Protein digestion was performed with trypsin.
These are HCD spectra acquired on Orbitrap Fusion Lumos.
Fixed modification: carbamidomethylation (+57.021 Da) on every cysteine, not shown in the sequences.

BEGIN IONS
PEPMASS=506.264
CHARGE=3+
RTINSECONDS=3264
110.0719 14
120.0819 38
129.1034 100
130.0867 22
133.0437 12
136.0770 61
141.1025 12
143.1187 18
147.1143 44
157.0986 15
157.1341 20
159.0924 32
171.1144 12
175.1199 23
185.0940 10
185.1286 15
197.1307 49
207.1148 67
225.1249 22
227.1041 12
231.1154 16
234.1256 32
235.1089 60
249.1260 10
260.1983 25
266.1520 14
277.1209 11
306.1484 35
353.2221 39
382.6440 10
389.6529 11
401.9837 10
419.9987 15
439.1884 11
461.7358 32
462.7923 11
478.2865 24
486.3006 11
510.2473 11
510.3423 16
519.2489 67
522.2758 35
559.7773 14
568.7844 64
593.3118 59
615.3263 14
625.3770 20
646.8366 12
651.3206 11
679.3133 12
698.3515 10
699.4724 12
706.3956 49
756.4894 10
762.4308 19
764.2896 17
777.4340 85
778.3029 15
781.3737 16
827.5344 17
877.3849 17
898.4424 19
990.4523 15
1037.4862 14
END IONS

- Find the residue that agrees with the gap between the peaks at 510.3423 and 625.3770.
  The gap is 115.0347, which matches aspartate (D), residue mass 115.0269.

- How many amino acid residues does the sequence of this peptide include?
  The peptide has 13 residues.

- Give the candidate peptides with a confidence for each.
  (pyro)-QLGVVDCHDHLIK
Conf.: near certain

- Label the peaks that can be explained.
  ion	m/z
immonium H	110.0719
y1-H2O	129.1034
y1-NH3	130.0867
immonium C(cam)	133.0437
y1	147.1143
a2	197.1307
b2-H2O	207.1148
b2	225.1249
y2	260.1983
y7(2+)	461.7358
y8-H2O(2+)	510.2473
y4	510.3423
y8(2+)	519.2489
y9-H2O(2+)	559.7773
y9(2+)	568.7844
y5	625.3770
y11(2+)	646.8366
y6	762.4308
y8	1037.4862

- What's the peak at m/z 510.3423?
  That's y4 at m/z 510.3423, in other words the last 4 residues (HLIK), charge 1+.

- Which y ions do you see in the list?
  y1, y2, y4, y5, y6, y7, y8, y9 and y11.

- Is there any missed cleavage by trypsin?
  No.

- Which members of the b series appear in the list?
  b2.